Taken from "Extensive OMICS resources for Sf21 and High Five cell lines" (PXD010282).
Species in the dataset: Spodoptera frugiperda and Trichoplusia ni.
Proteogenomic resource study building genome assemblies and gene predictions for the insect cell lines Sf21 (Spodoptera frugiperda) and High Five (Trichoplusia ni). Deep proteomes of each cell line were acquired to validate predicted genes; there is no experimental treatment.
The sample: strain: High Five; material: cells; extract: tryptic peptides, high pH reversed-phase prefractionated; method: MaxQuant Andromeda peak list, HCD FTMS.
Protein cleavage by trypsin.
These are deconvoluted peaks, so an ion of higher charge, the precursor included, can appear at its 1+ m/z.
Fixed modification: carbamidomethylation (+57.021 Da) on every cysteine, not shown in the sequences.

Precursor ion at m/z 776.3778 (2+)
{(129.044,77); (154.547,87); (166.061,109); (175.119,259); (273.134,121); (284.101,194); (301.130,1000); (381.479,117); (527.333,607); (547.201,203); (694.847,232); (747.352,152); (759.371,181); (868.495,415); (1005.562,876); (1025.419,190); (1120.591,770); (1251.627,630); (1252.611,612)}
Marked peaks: 175.119 y1+ +R, 527.333 y5+, 868.495 y8+ +NNL, 1005.562 y9+ +H, 1120.591 y10+ +D, 1251.627 y11+ +M, 694.847 y12++ +H, 301.130 b2+ +YH, 547.201 b4+ +MD, 1025.419 b8+, 273.134 a2+
Best candidate: YHMDHNNLPAALR
Estimated probability: 0.99
Mods: none
Chemical formula: C67H102N22O19S
Theoretical neutral mass: 1550.7412 Da
Error: -0.1 ppm
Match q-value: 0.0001
Protein: MICOS complex subunit MIC60 (LOC113494706, A0A7E5VKW5)
Taxon: Trichoplusia ni
Observed mass: 1550.741 Da